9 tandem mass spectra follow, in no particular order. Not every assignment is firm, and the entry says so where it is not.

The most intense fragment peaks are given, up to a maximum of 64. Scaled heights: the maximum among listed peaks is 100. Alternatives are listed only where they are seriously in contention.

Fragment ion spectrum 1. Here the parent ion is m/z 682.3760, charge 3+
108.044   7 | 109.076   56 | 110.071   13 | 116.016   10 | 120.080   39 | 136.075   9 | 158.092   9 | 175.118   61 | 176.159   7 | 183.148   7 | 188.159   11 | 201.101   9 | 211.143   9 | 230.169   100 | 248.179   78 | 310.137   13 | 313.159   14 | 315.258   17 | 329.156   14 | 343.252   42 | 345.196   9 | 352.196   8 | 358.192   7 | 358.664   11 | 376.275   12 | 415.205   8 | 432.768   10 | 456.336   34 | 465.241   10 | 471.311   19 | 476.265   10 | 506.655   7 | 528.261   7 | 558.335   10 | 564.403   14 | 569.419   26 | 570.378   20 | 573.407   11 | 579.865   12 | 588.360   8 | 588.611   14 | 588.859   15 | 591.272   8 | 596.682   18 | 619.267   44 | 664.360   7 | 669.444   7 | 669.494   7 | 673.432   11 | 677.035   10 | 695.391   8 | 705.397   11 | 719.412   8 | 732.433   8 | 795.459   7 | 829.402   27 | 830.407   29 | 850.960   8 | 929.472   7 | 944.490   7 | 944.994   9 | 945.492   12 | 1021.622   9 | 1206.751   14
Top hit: (tmt)-DNC(cam)PLVANLVTSSLRR with an M+1 precursor - 0.85; or something else - 0.15
Peak labels: 158.092 [y1-17] | 175.118 [y1] | 230.169 [whole tag] | 345.196 [b1] | 591.272 [a3] | 619.267 [b3] | 719.412 [y6] | 829.402 [b5] | 830.407 [b5 iso1]

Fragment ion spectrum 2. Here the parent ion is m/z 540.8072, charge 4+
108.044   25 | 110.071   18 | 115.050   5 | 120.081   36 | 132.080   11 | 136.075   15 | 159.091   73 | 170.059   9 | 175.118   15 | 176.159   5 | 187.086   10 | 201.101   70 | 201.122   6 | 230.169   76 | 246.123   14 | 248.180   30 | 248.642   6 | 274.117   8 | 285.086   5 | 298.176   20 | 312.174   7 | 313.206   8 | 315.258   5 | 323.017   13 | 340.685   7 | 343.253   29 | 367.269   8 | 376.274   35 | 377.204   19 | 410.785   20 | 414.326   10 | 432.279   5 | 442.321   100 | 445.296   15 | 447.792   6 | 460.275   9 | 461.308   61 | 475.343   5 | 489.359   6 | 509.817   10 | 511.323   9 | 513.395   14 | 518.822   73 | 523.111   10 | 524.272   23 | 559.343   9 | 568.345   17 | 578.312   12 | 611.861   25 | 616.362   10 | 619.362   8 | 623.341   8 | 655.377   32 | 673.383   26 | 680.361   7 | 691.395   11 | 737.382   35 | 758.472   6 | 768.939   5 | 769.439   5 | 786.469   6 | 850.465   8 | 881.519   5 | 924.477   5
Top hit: (tmt)-M(ox)FVGGLSWDTSK(tmt)K(tmt) with an M+1 precursor - 0.99
Peak labels: 120.081 [imm. F] | 159.091 [imm. W] | 230.169 [whole tag] | 367.269 [y2^2] | 376.274 [y1] | 377.204 [b1] | 410.785 [y3^2] | 460.275 [b2-64] | 461.308 [y4^2] | 509.817 [y5-18^2] | 518.822 [y5^2] | 524.272 [b2] | 559.343 [b3-64] | 611.861 [y6^2] | 616.362 [b4-64] | 623.341 [b3] | 655.377 [y7^2] | 673.383 [b5-64] | 680.361 [b4] | 737.382 [b5] | 768.939 [y10^2] | 769.439 [y10^2 iso1] | 786.469 [b6-64] | 850.465 [b6]

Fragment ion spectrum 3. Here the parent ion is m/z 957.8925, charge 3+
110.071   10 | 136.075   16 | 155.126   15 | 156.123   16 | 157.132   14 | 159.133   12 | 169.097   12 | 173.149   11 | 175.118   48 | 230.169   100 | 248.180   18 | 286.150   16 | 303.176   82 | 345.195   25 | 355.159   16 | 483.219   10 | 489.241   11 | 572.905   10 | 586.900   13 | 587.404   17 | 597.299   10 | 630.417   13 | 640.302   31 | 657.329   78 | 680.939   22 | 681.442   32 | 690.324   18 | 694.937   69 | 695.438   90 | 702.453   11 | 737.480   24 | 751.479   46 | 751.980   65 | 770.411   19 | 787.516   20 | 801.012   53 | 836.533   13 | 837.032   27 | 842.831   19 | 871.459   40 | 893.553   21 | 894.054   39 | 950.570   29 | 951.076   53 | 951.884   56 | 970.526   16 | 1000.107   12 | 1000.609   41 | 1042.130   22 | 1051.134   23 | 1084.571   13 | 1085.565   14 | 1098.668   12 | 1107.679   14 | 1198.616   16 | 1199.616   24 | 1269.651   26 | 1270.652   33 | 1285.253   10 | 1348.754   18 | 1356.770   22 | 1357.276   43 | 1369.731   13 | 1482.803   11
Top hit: (tmt)-DK(tmt)LK(tmt)SELVANNVTLPAGEQR with an M+2 precursor - 0.98
Peak labels: 169.097 [internal PA] | 175.118 [y1] | 230.169 [whole tag] | 286.150 [y2-17] | 303.176 [y2] | 345.195 [b1] | 355.159 [internal PAGE] | 483.219 [internal PAGEQ] | 489.241 [y4] | 586.900 [b4^2] | 587.404 [b4^2 iso1] | 630.417 [b5^2] | 640.302 [y6-17] | 657.329 [y6] | 694.937 [b6^2] | 695.438 [b6^2 iso1] | 702.453 [b2] | 751.479 [b7^2] | 751.980 [b7^2 iso1] | 770.411 [y7] | 801.012 [b8^2] | 836.533 [b9^2] | 837.032 [b9^2 iso1] | 871.459 [y8] | 893.553 [b10^2] | 894.054 [b10^2 iso1] | 950.570 [b11^2] | 951.076 [b11^2 iso1] | 970.526 [y9] | 1000.107 [b12^2] | 1000.609 [b12^2 iso1] | 1084.571 [y10] | 1085.565 [y10 iso1] | 1098.668 [b14-17^2] | 1198.616 [y11] | 1199.616 [y11 iso1] | 1269.651 [y12] | 1270.652 [y12 iso1]

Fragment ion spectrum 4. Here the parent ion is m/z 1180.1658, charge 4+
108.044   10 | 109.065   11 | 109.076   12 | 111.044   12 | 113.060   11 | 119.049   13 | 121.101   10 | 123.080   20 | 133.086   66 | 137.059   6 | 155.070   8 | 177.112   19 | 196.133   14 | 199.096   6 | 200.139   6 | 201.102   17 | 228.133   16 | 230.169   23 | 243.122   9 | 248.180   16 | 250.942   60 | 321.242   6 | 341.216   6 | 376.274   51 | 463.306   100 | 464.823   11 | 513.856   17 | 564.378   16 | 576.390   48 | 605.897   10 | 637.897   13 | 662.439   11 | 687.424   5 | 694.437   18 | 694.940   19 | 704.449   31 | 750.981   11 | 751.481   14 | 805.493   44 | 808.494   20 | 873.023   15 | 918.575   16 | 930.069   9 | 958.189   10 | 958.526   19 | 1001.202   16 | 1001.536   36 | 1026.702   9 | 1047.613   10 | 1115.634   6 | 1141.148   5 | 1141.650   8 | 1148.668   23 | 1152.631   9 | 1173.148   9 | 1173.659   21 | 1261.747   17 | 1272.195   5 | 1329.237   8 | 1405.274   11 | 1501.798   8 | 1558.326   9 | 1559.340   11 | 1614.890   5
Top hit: (tmt)-K(tmt)NLLVTM(ox)LIDQ(deam)LC(cam)GRDPTLTDELLNILTELTQLSK(tmt) with an M+1 precursor - 0.55; or (tmt)-K(tmt)NLLVTM(ox)LIDQLC(cam)GRDPTLTDELLNILTELTQLSK(tmt) with an M+2 precursor - 0.30; or something else - 0.15
Peak labels, taking the likeliest candidate: 200.139 [internal NL-28] | 228.133 [internal NL] | 230.169 [whole tag] | 341.216 [internal NLL] | 376.274 [y1] | 463.306 [y2] | 513.856 [b5^2] | 564.378 [b6^2] | 576.390 [y3] | 637.897 [b7^2] | 687.424 [y4-17] | 694.437 [b8^2] | 694.940 [b8^2 iso1] | 704.449 [y4] | 750.981 [b9^2] | 751.481 [b9^2 iso1] | 805.493 [y5] | 808.494 [b10^2] | 873.023 [b11^2] | 918.575 [y6] | 958.526 [b21^3] | 1001.536 [b22^3] | 1026.702 [b5] | 1047.613 [y7] | 1148.668 [y8] | 1152.631 [b26^3] | 1173.659 [b16^2] | 1261.747 [y9] | 1329.237 [b19^2] | 1501.798 [b22^2] | 1558.326 [b23^2] | 1614.890 [b24^2]

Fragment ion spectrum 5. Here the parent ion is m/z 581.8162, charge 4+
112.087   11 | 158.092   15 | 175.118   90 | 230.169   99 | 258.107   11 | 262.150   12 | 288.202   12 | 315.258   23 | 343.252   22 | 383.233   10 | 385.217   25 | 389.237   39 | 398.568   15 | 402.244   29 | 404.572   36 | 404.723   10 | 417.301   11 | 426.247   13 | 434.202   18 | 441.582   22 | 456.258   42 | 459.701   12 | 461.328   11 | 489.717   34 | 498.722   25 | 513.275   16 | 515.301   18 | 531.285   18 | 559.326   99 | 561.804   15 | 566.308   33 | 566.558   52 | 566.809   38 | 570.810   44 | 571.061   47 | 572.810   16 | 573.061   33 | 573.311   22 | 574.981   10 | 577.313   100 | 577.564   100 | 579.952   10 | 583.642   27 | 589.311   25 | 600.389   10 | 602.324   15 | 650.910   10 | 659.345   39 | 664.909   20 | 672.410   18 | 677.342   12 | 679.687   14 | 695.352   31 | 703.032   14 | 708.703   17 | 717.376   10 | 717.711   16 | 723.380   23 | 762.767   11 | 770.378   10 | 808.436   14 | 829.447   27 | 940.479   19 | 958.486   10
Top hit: (tmt)-ITDIIGK(tmt)EEGLGAENLR + a calcium ion in place of two protons (+37.947 Da) (site open) - 0.90
Peak labels: 112.087 [imm. R-17] | 158.092 [y1-17] | 175.118 [y1] | 230.169 [whole tag] | 258.107 [internal GAE] | 288.202 [y2] | 315.258 [a1] | 343.252 [b1] | 385.217 [y3-17] | 402.244 [y3] | 489.717 [y9-18^2] | 498.722 [y9^2] | 513.275 [y4-18] | 531.285 [y4] | 559.326 [b3] | 577.313 [parent-18^4] | 577.564 [parent-17^4] | 589.311 [y14^3] | 600.389 [b7^2] | 602.324 [y5] | 659.345 [y6] | 664.909 [b8^2] | 672.410 [b4] | 770.378 [y12^2] | 829.447 [y8]

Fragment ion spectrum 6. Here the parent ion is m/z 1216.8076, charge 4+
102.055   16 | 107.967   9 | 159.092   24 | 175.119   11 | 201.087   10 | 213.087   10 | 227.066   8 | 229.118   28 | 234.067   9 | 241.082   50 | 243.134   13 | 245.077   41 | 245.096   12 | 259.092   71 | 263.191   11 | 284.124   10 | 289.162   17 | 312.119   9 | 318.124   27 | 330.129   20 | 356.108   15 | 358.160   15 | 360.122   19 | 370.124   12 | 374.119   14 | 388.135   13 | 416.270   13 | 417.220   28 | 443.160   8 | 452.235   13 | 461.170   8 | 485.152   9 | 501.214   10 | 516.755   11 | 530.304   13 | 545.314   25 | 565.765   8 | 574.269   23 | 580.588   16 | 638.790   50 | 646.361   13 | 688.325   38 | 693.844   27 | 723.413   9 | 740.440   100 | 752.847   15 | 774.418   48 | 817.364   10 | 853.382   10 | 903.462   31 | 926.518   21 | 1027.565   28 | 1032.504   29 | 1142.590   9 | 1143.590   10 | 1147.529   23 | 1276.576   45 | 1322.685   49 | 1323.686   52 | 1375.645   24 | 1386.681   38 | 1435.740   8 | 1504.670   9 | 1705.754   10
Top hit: (tmt)-SVETQEEDEVEEAVLEEEEEEGGWEATALPM(ox)DTWPLLQNR with an M+2 precursor - 0.85; or something else - 0.15
Peak labels: 102.055 [imm. E] | 159.092 [imm. W] | 175.119 [y1] | 201.087 [internal EA] | 227.066 [internal ED-18] | 229.118 [internal VE] | 241.082 [internal EE-18] | 243.134 [internal LE] | 245.077 [internal ED] | 245.096 [internal PM(ox)] | 259.092 [internal EE] | 289.162 [y2] | 312.119 [internal EEA-18] | 330.129 [internal EEA] | 356.108 [internal EED-18] | 358.160 [internal EVE] | 360.122 [internal PM(ox)D] | 370.124 [internal EEE-18] | 374.119 [internal EED] | 388.135 [internal EEE] | 416.270 [b2] | 417.220 [y3] | 461.170 [internal PM(ox)DT] | 530.304 [y4] | 545.314 [b3] | 646.361 [b4] | 693.844 [y11^2] | 723.413 [y6-17] | 740.440 [y6] | 774.418 [b5] | 903.462 [b6] | 926.518 [y7] | 1027.565 [y8] | 1032.504 [b7] | 1142.590 [y9] | 1143.590 [y9 iso1] | 1147.529 [b8] | 1276.576 [b9] | 1322.685 [y11-64] | 1323.686 [y11-64 iso1] | 1375.645 [b10] | 1386.681 [y11] | 1504.670 [b11]

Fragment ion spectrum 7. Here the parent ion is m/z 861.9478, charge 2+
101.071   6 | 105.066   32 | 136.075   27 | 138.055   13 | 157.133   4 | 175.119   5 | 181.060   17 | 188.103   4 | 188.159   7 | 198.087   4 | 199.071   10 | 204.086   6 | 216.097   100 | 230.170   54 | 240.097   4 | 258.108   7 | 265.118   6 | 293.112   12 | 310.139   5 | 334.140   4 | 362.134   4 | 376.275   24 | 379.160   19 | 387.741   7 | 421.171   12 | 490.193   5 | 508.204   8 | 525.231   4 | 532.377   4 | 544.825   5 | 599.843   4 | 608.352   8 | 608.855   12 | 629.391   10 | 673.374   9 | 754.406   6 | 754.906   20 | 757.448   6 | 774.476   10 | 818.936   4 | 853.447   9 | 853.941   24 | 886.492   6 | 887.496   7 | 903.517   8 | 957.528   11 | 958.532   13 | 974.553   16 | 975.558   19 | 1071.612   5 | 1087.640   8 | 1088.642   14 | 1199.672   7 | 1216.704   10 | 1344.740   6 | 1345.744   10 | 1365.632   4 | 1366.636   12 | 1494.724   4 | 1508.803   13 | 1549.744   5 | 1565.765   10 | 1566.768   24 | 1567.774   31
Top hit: SQYEQLAEQNRK(tmt) - 0.99
Peak labels: 101.071 [imm. Q] | 136.075 [imm. Y] | 188.103 [a2] | 198.087 [b2-18] | 199.071 [b2-17] | 216.097 [b2] | 230.170 [whole tag] | 240.097 [internal EQ-18] | 258.108 [internal EQ] | 265.118 [internal YE-28] | 293.112 [internal YE] | 362.134 [b3-17] | 376.275 [y1] | 379.160 [b3] | 421.171 [internal QYE] | 490.193 [b4-18] | 508.204 [b4] | 532.377 [y2] | 599.843 [y8-17^2] | 608.352 [y8^2] | 629.391 [y3-17] | 754.406 [y10^2] | 757.448 [y4-17] | 774.476 [y4] | 886.492 [y5-17] | 903.517 [y5] | 957.528 [y6-17] | 958.532 [y6-17 iso1] | 974.553 [y6] | 975.558 [y6 iso1] | 1087.640 [y7] | 1344.740 [y9]

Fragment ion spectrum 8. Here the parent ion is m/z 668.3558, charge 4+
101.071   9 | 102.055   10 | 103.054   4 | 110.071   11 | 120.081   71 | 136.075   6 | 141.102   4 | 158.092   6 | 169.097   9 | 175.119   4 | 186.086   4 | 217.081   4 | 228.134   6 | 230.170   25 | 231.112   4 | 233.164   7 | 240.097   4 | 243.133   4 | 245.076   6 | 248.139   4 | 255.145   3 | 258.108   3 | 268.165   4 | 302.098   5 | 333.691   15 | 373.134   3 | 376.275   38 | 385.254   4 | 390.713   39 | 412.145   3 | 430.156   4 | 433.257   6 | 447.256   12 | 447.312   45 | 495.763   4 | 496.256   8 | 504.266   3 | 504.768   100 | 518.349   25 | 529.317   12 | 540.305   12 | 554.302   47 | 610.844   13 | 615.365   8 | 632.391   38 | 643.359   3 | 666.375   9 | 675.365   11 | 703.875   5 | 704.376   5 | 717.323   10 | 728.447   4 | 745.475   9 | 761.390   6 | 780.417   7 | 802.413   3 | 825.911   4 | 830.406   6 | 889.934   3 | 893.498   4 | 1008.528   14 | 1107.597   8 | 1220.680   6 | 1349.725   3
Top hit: (tmt)-LGEHNIDVLEGN(deam)EQFINAAK(tmt) - 0.98
Peak labels: 101.071 [imm. Q] | 102.055 [imm. E] | 110.071 [imm. H] | 120.081 [imm. F] | 158.092 [internal NA-28] | 186.086 [internal NA] | 217.081 [internal N(deam)E-28] | 228.134 [internal NI] | 230.170 [whole tag] | 240.097 [internal EQ-18] | 243.133 [internal LE] | 245.076 [internal N(deam)E] | 258.108 [internal EQ] | 302.098 [internal EGN(deam)] | 333.691 [b4^2] | 373.134 [internal N(deam)EQ] | 376.275 [y1] | 390.713 [b5^2] | 430.156 [internal GN(deam)EQ] | 447.256 [b6^2] | 447.312 [y2] | 495.763 [b7-18^2] | 496.256 [b7-17^2] | 504.768 [b7^2] | 518.349 [y3] | 529.317 [b3] | 554.302 [b8^2] | 610.844 [b9^2] | 615.365 [y4-17] | 632.391 [y4] | 666.375 [b4] | 675.365 [b10^2] | 703.875 [b11^2] | 704.376 [b11^2 iso1] | 728.447 [y5-17] | 745.475 [y5] | 761.390 [b12^2] | 780.417 [b5] | 825.911 [b13^2] | 889.934 [b14^2] | 893.498 [b6] | 1008.528 [b7] | 1107.597 [b8] | 1220.680 [b9] | 1349.725 [b10]

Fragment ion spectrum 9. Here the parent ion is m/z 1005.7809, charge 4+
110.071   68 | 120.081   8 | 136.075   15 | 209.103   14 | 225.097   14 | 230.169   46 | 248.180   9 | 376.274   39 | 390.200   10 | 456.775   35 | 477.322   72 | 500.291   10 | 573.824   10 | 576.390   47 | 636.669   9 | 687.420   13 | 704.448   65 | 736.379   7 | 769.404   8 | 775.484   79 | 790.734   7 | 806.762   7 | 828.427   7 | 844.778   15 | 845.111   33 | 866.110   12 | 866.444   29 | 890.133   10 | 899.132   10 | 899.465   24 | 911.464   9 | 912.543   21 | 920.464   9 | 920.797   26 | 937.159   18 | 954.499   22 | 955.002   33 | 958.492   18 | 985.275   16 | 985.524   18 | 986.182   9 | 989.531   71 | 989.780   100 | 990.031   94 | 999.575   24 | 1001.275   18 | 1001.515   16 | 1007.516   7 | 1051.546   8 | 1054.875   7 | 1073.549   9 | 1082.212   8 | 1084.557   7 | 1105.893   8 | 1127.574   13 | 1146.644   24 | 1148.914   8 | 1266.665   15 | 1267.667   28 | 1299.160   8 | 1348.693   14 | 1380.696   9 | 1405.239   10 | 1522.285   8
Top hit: (tmt)-C(cam)VFALREENK(tmt)SDM(ox)NTVLN(deam)YIFSHAQVTK(tmt) with an M+1 precursor - 0.35; or (tmt)-C(cam)VFALREENK(tmt)SDM(ox)NTVLNYIFSHAQVTK(tmt) with an M+2 precursor - 0.25; or (tmt)-C(cam)VFALREENK(tmt)SDM(ox)N(deam)TVLNYIFSHAQVTK(tmt) with an M+1 precursor - 0.20; or (tmt)-C(cam)VFALREEN(deam)K(tmt)SDM(ox)NTVLNYIFSHAQVTK(tmt) with an M+1 precursor - 0.05
Peak labels, taking the likeliest candidate: 110.071 [imm. H] | 120.081 [imm. F] | 136.075 [imm. Y] | 209.103 [internal HA] | 225.097 [internal SH] | 230.169 [whole tag] | 376.274 [y1] | 390.200 [b1] | 456.775 [y6^2] | 477.322 [y2] | 500.291 [y7^2] | 573.824 [y8^2] | 576.390 [y3] | 636.669 [b12^3] | 687.420 [y4-17] | 704.448 [y4] | 769.404 [y11^2] | 775.484 [y5] | 866.444 [b18^3] | 912.543 [y6] | 920.797 [b19^3] | 954.499 [b12^2] | 955.002 [b12^2 iso1] | 958.492 [b20^3] | 989.531 [parent-64^4] | 989.780 [parent-64^4 iso1] | 990.031 [parent-64^4 iso2] | 999.575 [y7] | 1001.275 [parent-17^4] | 1007.516 [b21^3] | 1082.212 [b23^3] | 1105.893 [b24^3] | 1146.644 [y8] | 1299.160 [b18^2] | 1348.693 [b9] | 1380.696 [b19^2] | 1522.285 [y22^2]

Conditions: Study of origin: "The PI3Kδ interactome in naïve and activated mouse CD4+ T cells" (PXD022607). Sample source (organism): Mus musculus. Conditions of this sample: material: CD4+ T cell blasts; extract: streptavidin affinity purification; mixed: p110δ-AviTag vs control pull-down, unstimulated vs TCR-stimulated. Digested with trypsin. Precursors were fragmented using HCD; instrument: Q Exactive Plus.